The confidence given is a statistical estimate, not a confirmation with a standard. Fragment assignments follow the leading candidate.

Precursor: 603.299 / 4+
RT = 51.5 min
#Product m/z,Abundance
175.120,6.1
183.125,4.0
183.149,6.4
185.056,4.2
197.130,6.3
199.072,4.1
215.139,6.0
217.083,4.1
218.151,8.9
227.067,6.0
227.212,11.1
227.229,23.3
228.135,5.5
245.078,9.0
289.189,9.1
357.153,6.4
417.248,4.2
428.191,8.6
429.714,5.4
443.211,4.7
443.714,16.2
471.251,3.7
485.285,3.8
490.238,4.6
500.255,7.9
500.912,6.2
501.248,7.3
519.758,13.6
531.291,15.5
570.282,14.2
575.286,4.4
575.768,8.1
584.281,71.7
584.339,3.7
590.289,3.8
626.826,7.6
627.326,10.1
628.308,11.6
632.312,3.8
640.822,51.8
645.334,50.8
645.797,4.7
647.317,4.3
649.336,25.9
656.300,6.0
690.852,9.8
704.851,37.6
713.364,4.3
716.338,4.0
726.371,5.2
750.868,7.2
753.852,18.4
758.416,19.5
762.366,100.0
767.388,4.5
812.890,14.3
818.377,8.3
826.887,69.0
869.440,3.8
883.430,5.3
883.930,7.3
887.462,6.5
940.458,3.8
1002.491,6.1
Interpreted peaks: 218.151 [y2 +AK] | 289.189 [y3 +A] | 417.248 [y4 +Q] | 531.291 [y5 +N] | 645.334 [y6 +N] | 758.416 [y7 +I] | 887.462 [y8 +E] | 1002.491 [y9 +D] | 183.125 [b1 +[Delta:H(2)C(2)]-R] | 767.388 [b6] | 519.758 [b8^2 +RD] | 584.281 [b9^2 +E] | 640.822 [b10^2 +L] | 704.851 [b11^2 +Q] | 762.366 [b12^2 +D] | 826.887 [b13^2 +E] | 883.430 [b14^2 +I] | 940.458 [b15^2 +N] | 628.308 [y6-NH3] | 575.768 [b9-NH3^2] | 632.312 [b10-NH3^2] | 753.852 [b12-NH3^2] | 818.377 [b13-NH3^2] | 217.083 [internal DE-CO] | 227.067 [internal DE-H2O] | 228.135 [internal IN] | 245.078 [internal DE] | 357.153 [internal NNQ] | 428.191 [internal NNQA] | 883.930 [b14^2 M+1]
Likeliest peptide: [Delta:H(2)C(2)]-RQAQQERDELQDEINNQAAK, 50% or anything else, 50%
Measured neutral mass: 2409.167 Da

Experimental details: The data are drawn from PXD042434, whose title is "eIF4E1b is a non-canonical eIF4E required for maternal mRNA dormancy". The sample was taken from Danio rerio. The protease here was trypsin. Peptides were fragmented with HCD.